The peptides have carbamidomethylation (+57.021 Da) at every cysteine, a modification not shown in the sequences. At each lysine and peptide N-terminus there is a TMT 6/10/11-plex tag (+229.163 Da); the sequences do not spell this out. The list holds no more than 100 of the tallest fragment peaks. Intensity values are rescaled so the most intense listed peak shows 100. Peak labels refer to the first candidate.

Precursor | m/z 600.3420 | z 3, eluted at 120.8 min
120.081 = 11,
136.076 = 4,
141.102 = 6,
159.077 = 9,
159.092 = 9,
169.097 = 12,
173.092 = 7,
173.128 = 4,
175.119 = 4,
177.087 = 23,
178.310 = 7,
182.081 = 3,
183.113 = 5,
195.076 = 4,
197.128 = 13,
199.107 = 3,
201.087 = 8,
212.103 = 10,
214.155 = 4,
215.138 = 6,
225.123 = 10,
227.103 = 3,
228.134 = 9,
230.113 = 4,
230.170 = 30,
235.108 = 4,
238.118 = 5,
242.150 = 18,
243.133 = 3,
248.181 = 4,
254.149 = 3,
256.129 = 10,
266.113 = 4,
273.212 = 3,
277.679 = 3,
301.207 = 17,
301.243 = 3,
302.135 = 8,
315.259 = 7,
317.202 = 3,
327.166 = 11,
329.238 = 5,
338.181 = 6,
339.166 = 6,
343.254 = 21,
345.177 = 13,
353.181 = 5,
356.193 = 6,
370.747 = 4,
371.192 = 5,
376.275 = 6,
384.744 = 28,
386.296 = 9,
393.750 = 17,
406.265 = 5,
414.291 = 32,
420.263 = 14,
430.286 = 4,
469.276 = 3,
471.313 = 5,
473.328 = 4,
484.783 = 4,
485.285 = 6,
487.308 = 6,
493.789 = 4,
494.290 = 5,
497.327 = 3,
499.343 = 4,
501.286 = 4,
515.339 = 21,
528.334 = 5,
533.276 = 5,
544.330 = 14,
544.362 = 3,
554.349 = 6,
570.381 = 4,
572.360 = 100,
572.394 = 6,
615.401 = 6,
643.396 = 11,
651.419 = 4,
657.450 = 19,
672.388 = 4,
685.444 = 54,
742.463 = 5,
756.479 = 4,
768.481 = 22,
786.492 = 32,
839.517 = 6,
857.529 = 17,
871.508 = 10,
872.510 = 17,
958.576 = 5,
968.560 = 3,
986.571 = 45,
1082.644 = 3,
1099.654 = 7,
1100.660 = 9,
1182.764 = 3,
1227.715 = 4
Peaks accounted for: {"177.09": "y2 +SA", "345.18": "y4 +PA", "343.25": "b1 +L", "414.29": "b2 +A", "515.34": "b3 +T", "572.36": "b4 +G", "685.44": "b5 +I", "786.49": "b6 +T", "857.53": "b7 +A", "986.57": "b8 +E", "1099.65": "b9 +L", "1227.72": "b10 +Q", "159.08": "y2-H2O", "230.11": "y3-H2O", "327.17": "y4-H2O", "497.33": "b3-H2O", "554.35": "b4-H2O", "768.48": "b6-H2O", "839.52": "b7-H2O", "968.56": "b8-H2O", "315.26": "a1", "386.30": "a2", "544.36": "a4", "657.45": "a5", "958.58": "a8", "141.10": "int(PA-CO)", "169.10": "int(PA)", "173.09": "int(AT)", "197.13": "int(IT-H2O)", "201.09": "int(AE)", "212.10": "int(NP)", "214.16": "int(LQ-CO)", "215.14": "int(IT)", "225.12": "int(EL-H2O)", "228.13": "int(LN)", "238.12": "int(PAS-H2O)", "242.15": "int(LQ)", "243.13": "int(EL)", "256.13": "int(PAS)", "302.14": "int(TAE)", "353.18": "int(ELQ-H2O)", "356.19": "int(QLN)", "371.19": "int(ELQ)", "469.28": "int(LQLN)", "230.17": "tag ion", "1100.66": "b9 isotope"}
Matches:
1. LATGITAELQLNPASA	confident, 99%
Modifications: only the fixed ones; Chemical formula: C76[13C]4H136N19[15N]O26; Calculated monoisotopic mass: 1798.0039 Da; Bond coverage: 12 of 15; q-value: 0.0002; Neutral mass: 1798.004 Da; Termini: one end was not made by the enzyme; Residues the ladder does not order: L11-N12, P13-A14, S15-A16

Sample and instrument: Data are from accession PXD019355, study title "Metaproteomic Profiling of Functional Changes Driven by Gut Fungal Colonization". The sample originates from Mus musculus. Conditions of this sample: material: jejunal tissue. The proteins had been digested by trypsin. Fragmentation by HCD; spectra measured on Orbitrap Fusion Lumos.